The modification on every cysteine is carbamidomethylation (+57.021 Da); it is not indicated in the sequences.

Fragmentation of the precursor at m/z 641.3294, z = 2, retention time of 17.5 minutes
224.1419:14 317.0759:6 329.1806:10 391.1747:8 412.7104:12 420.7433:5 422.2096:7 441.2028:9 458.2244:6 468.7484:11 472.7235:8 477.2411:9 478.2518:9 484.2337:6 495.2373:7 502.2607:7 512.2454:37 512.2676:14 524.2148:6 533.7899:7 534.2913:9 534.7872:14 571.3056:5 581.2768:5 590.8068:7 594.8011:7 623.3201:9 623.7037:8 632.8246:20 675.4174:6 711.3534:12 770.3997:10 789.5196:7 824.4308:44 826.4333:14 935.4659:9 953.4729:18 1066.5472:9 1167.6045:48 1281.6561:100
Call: NTLELAQHAER (confidence 0.99)
Theoretical neutral mass: 1280.6473 Da
Mass error: -2.4 ppm
Explained intensity: 58%
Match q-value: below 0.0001
From protein: Luciferase-like monooxygenase (BruAb1_1093, Q57D50)
Observed mass: 1280.644 Da
Explained peaks:
- parent, 1281.6561
- y10, 1167.6045
- y7, 824.4308
- parent-NH3 2+, 632.8246
- y8, 953.4729
- y6, 711.3534
- b3, 329.1806
- b7, 770.3997
- y8-H2O, 935.4659
- y8 2+, 477.2411
- b4-NH3, 441.2028
- y9 2+ M+1, 534.2913
- y9, 1066.5472
- y9 2+, 533.7899
- b4, 458.2244
- b5, 571.3056

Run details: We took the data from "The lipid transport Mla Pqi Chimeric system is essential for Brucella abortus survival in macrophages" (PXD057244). The biological source of the sample is Brucella abortus. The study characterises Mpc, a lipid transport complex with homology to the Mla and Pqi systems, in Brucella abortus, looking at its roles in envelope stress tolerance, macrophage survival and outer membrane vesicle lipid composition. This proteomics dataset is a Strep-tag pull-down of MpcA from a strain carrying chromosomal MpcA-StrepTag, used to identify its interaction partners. Sample details: material: cell lysate; extract: Strep-tag affinity pull-down of MpcA (MagStrep XT beads). Digest: trypsin. Instrument: timsTOF Pro.